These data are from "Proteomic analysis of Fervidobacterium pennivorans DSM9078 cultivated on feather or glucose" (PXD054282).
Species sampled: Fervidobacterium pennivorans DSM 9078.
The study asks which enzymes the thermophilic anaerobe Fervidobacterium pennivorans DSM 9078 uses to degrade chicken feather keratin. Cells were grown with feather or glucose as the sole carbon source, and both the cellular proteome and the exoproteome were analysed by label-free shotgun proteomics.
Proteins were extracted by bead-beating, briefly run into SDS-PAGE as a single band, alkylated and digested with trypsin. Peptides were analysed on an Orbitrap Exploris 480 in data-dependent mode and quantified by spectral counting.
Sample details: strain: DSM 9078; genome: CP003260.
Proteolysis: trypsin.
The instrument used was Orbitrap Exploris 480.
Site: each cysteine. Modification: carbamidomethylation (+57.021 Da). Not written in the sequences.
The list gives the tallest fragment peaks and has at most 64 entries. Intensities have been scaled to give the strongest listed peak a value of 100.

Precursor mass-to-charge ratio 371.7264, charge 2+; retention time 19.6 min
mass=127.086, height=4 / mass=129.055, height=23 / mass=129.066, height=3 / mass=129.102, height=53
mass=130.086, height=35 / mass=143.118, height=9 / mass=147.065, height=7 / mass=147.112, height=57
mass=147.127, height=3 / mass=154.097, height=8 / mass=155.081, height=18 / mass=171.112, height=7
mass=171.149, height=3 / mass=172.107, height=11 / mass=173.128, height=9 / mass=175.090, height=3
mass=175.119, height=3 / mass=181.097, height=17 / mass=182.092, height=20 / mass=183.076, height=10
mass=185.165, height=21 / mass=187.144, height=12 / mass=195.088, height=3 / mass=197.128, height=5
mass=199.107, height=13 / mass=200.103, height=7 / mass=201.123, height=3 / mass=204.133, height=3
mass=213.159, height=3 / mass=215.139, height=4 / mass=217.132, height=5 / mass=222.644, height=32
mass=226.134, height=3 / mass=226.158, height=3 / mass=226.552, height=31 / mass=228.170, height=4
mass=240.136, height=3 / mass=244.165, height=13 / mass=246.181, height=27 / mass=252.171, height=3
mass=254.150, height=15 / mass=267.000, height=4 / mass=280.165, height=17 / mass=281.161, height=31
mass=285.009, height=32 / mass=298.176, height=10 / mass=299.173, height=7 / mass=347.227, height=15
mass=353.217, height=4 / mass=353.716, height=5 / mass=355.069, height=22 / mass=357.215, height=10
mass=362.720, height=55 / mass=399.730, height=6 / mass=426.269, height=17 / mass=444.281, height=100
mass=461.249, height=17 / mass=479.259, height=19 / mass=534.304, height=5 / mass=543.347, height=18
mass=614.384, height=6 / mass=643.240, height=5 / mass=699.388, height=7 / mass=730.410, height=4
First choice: QAVPTVK (99%)
PTMs: none
Matched intensity: 66%
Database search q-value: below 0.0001
Ions assigned: 444.281 y4+; 147.112 y1+; 362.720 parent-H2O++; 129.102 y1-H2O+; 130.086 y1-NH3+; 222.644 y4++; 281.161 b3-H2O+; 246.181 y2+; 182.092 b2-H2O+; 479.259 b5-H2O+; 543.347 y5+; 280.165 int. VPT-H2O; 181.097 int. PT-H2O; 426.269 y4-H2O+; 347.227 y3+; 199.107 int. PT; 172.107 a2+; 298.176 int. VPT; 183.076 b2-NH3+; 173.128 int. TV-CO; 143.118 int. AV-CO; 299.173 b3+; 171.112 int. AV; 200.103 b2+; 614.384 y6+; 197.128 int. VP; 228.170 y2-H2O+; 201.123 int. TV